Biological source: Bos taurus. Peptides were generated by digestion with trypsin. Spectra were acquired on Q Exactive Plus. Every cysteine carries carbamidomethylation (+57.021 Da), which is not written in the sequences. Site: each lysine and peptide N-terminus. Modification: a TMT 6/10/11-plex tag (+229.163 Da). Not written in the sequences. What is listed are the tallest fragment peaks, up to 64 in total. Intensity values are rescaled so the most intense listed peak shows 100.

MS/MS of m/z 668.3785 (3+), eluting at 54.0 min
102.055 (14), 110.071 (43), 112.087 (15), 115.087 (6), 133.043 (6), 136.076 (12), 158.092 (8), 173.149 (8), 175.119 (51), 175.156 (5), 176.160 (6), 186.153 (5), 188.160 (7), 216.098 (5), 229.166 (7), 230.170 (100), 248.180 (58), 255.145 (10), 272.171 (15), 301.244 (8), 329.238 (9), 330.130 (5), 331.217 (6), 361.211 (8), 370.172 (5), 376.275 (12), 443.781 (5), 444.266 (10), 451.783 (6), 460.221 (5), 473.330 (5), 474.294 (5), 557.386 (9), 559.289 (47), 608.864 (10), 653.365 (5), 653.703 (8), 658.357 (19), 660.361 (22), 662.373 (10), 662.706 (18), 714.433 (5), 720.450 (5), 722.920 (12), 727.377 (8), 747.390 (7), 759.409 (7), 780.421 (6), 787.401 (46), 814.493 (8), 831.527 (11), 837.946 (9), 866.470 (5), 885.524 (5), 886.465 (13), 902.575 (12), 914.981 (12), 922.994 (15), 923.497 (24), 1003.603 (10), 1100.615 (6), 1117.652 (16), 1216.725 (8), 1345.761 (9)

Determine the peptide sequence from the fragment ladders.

The 3+ precursor ion, m/z 668.3785, has neutral mass 2002.114 Da.

y ladder, starting at 19.018 for water plus a proton, read from the C-terminus:
y1 175.119: +156.101 = R
y2 272.171: +97.052 = P
y 831.527: +559.356 = a stretch of undetermined residues
y 902.575: +71.048 = A
y 1003.603: +101.028 = T
y 1117.652: +114.049 = N
y 1216.725: +99.073 = V
y 1345.761: +129.036 = E
Delta (MH+ - last y): 657.36 = a stretch of undetermined residues

Reading from the N-terminal end, the b series starts at a proton (1.007):
b1 329.238: +328.231 = V with the terminal +229.16
b2 444.266: +115.028 = D
b3 559.289: +115.023 = D
b4 658.357: +99.068 = V
b5 787.401: +129.044 = E
b6 886.465: +99.064 = V

These steps get as far as VDDVEVNTA{559.356}PR, leaving the gaps open.

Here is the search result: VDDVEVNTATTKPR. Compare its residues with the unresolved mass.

TTK(+229.16) weighs 559.353, for the gap of 559.356.
Total: 2002.110 Da calculated, 2002.114 Da from the precursor.

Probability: 99%
Peak assignments:
immonium E: 102.055
immonium R-NH3: 112.087
y1-NH3: 158.092
y1: 175.119
internal NT: 216.098
whole tag: 230.170
y2-NH3: 255.145
y2: 272.171
a1: 301.244
b1: 329.238
internal DDV: 330.130
b2: 444.266
y6²⁺: 451.783
b3: 559.289
y9²⁺: 608.864
b4: 658.357
p-H2O³⁺: 662.373
p-NH3³⁺: 662.706
y11²⁺: 722.920
a5: 759.409
y12²⁺: 780.421
b5: 787.401
y5-NH3: 814.493
y5: 831.527
y13²⁺: 837.946
b12²⁺: 866.470
y6-NH3: 885.524
b6: 886.465
y6: 902.575
y7: 1003.603
y8-NH3: 1100.615
y8: 1117.652
y9: 1216.725
y10: 1345.761